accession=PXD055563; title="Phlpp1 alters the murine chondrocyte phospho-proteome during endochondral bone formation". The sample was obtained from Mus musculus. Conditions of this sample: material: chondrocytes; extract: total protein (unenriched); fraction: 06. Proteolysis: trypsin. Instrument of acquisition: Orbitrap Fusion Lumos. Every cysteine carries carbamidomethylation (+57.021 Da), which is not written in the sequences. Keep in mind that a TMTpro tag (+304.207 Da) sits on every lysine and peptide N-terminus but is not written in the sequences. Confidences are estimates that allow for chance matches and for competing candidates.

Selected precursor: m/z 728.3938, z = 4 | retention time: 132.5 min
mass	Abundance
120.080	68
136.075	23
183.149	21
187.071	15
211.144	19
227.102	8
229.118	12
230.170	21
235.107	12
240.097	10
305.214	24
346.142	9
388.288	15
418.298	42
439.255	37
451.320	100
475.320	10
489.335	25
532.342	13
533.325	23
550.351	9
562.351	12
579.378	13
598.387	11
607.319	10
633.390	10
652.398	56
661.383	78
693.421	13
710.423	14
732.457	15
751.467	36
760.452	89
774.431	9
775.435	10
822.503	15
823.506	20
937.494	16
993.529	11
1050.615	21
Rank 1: IDQVPIIDVMINDFGDQNQK
Confidence in the match: fairly high, 90%
Theoretical neutral mass: 2909.5454 Da
Bond coverage: 8 of 19
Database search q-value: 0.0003
Source protein: Collagen alpha-1(XI) chain (Col11a1, Q61245)
Neutral mass: 2909.546 Da
Stretches of unproven order: P5-F14, G15-Q17
Peak annotations:
451.320  y1
760.452  b4
661.383  b3
120.080  F immonium
418.298  b1
439.255  internal-PIID
305.214  cleaved tag
533.325  b2
183.149  internal-PI-28
211.144  internal-PI
732.457  a4
579.378  y2
693.421  y3
229.118  internal-ID
562.351  y2-17
993.529  y6
633.390  a3
346.142  internal-DVM